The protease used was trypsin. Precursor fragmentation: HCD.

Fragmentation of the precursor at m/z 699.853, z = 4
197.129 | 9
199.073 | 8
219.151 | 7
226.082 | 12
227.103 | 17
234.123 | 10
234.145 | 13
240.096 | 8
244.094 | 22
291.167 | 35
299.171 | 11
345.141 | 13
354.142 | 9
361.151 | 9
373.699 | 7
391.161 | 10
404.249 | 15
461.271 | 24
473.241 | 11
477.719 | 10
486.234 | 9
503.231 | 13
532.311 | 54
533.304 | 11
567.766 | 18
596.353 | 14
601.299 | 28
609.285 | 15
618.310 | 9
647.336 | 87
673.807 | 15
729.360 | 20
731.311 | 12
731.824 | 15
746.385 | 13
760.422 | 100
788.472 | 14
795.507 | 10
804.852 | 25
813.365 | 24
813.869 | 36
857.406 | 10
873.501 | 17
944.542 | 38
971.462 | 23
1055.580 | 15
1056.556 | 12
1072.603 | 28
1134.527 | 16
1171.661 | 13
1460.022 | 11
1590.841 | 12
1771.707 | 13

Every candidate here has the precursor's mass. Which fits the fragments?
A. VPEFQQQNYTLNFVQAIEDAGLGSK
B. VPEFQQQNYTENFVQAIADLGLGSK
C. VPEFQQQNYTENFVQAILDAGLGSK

Choice C (VPEFQQQNYTENFVQAILDAGLGSK).

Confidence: 99%
Peak identities: b2 at 197.13, internal-EN-H2O at 226.08, internal-PE at 227.10, y2 at 234.15, internal-EN at 244.09, y3 at 291.17, internal-VQA at 299.17, internal-TEN at 345.14, internal-ENF at 391.16, y4 at 404.25, y5 at 461.27, b4 at 473.24, y6 at 532.31, b5 at 601.30, y7 at 647.34, b6 at 729.36, y8 at 760.42, b7 at 857.41, y9 at 873.50, y10 at 944.54, b8 at 971.46, y11-NH3 at 1055.58, y11 at 1072.60, b9 at 1134.53, y12 at 1171.66